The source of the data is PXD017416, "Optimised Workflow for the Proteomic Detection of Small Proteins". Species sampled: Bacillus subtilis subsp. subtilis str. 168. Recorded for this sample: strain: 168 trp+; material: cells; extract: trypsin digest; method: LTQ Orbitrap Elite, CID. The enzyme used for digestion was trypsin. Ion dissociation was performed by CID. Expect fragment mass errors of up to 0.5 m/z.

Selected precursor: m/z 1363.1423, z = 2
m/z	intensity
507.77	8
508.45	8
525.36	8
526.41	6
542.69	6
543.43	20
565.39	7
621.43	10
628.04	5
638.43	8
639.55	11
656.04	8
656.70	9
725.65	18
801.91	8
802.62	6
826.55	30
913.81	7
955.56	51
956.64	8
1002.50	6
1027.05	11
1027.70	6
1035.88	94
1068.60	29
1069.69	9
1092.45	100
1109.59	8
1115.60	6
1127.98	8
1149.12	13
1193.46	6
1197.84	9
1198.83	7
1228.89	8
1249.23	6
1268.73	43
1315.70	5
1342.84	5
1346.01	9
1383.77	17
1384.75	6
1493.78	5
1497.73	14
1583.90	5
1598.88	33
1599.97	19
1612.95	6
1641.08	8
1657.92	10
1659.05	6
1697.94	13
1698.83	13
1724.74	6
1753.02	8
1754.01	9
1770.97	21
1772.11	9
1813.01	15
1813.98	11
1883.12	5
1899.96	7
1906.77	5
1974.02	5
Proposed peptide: NDSIILPC[Carbamidomethyl]DVTNDAEIETC[Carbamidomethyl]FASIK [very strong, 99%]
Calculated monoisotopic mass: 2724.2622 Da; Precursor mass error: +2.9 ppm; Explained intensity: 77%; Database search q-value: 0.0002; Protein match: Enoyl-[acyl-carrier-protein] reductase [NADH] FabI (fabI, P54616); Location: 59-82; Observed mass: 2724.270 Da; Residues whose order the peaks leave open: N1-I5, P7-C8, T18-C19, F20-K24
What each peak is: 525.36 (b5-H2O), 543.43 (b5), 565.39 (y5), 638.43 (b6-H2O), 639.55 (b6-NH3), 725.65 (a7 or y6), 826.55 (y7), 955.56 (y8), 956.64 (y8 13C), 1035.88 (y18 2+), 1068.60 (y9), 1069.69 (y9 13C), 1092.45 (y19 2+), 1109.59 (b10-H2O), 1197.84 (y10), 1198.83 (y10 13C), 1228.89 (b11), 1268.73 (y11), 1342.84 (b12), 1383.77 (y12), 1384.75 (y12 13C), 1497.73 (y13), 1598.88 (y14), 1599.97 (y14 13C), 1657.92 (b15), 1659.05 (b15 13C), 1697.94 (y15), 1698.83 (y15 13C), 1753.02 (b16-H2O), 1754.01 (b16-NH3), 1770.97 (b16), 1772.11 (b16 13C), 1813.01 (y16), 1813.98 (y16 13C), 1899.96 (b17)